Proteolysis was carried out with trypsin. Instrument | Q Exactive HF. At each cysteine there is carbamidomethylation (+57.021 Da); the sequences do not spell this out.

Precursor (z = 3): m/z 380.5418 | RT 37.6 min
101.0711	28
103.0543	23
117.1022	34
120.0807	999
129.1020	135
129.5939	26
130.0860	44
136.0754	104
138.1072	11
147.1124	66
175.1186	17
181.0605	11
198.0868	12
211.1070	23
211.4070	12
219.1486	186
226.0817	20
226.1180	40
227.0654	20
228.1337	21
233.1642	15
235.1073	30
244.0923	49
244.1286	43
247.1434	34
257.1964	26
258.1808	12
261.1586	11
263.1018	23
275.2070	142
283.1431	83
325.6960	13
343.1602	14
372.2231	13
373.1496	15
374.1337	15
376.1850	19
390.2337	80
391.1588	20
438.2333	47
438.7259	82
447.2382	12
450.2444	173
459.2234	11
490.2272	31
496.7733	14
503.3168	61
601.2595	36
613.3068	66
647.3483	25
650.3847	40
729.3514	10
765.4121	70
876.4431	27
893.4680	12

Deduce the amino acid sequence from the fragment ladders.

The precursor at m/z 380.5418, charge 3+, has a neutral mass of 1138.604 Da.

y series, reading in from the C-terminus, initial value water plus a proton (19.018):
y1 147.1124: +128.0946 = K
y2 275.2070: +128.0946 = K
y3 390.2337: +115.0267 = D
y4 503.3168: +113.0831 = L/I
y5 650.3847: +147.0679 = F
y6 765.4121: +115.0274 = D
y7 893.4680: +128.0559 = Q
Delta (MH+ - last y): 246.14 = a gap (could be F + V, in either order)

The b ladder begins at 1.007 (a proton) and is read from the N-terminus:
b2 247.1434: +246.1361 = a gap (could be F + V, in either order)
b4 490.2272: +243.0838 = a gap (could be D + Q, or E + N, or G + W, in either order)

From these steps alone: (246.1361 Da)QDFLDKK. Each L may be isoleucine.

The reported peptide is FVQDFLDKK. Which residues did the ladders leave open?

246.1361 = FV (calculated 246.137)
The whole peptide comes to 1138.602 Da, against 1138.604 measured.

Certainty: very high, 99%
Marked peaks: y1 147.1124, y2 275.2070, y2^2 138.1072, y3 390.2337, y4 503.3168, y5 650.3847, y5^2 325.6960, y6 765.4121, y7 893.4680, y7^2 447.2382, y8^2 496.7733, b2 247.1434, b4 490.2272, y1-H2O 129.1020, y1-NH3 130.0860, y2-H2O 257.1964, y2-NH3 258.1808, y2-NH3^2 129.5939, y3-H2O 372.2231, y7-NH3 876.4431, y7-H2O^2 438.2333, y7-NH3^2 438.7259, a2 219.1486, VQ internal 228.1337, FL-CO internal 233.1642, DF-CO internal 235.1073, QD internal 244.0923, DK internal 244.1286, FL internal 261.1586, DF internal 263.1018, VQD internal 343.1602, DFL internal 376.1850, QDF internal 391.1588, Q immonium 101.0711, F immonium 120.0807